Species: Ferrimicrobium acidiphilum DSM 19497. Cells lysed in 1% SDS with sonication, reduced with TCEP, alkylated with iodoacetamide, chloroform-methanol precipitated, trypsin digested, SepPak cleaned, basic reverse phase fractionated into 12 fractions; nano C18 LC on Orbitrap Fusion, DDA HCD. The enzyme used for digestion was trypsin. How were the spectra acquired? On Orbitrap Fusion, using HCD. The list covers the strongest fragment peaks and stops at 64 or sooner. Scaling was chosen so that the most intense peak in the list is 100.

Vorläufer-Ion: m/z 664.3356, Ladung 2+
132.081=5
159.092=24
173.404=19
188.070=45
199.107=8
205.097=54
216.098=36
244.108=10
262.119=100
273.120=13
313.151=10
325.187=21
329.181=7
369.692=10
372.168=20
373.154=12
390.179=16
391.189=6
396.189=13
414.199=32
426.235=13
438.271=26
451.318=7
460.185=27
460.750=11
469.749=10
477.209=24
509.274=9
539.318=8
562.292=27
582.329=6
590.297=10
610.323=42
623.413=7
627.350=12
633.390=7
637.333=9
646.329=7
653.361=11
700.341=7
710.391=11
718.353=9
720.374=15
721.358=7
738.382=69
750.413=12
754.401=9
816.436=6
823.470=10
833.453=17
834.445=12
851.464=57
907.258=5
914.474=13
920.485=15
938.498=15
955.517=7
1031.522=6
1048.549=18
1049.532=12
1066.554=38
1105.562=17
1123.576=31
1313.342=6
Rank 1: TPSQPVQISQGW - 85% / PTSQPVQISQGW - 10%
The peaks leave doubt about the order of one residue pair.
Molecular formula: C59H90N16O19 | Intensity explained: 78% | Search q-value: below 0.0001 | Peptide ends: one end was not made by the enzyme
Interpreted peaks for the leading candidate:
- y1+, 205.097
- y2+, 262.119
- y3+, 390.179
- y4+, 477.209
- y5+, 590.297
- y6+, 718.353
- y8+, 914.474
- b2+, 199.107
- b4+, 414.199
- b6+, 610.323
- b7+, 738.382
- b8+, 851.464
- b9+, 938.498
- b10+, 1066.554
- b11+, 1123.576
- y2-H2O+, 244.108
- y3-H2O+, 372.168
- y3-NH3+, 373.154
- y4-NH3+, 460.185
- y6-H2O+, 700.341
- b4-H2O+, 396.189
- b7-H2O+, 720.374
- b7-NH3+, 721.358
- b8-H2O+, 833.453
- b8-NH3+, 834.445
- b9-H2O+, 920.485
- b10-H2O+, 1048.549
- b10-NH3+, 1049.532
- b11-H2O+, 1105.562
- a6+, 582.329
- a8+, 823.470
- int. SQ, 216.098
- int. SQG, 273.120
- int. PSQ, 313.151
- int. QPV, 325.187
- int. QIS, 329.181
- int. PVQI, 438.271
- int. PSQPV, 509.274
- int. PSQPVQ, 637.333
- int. PVQISQ, 653.361
- Imm-W, 159.092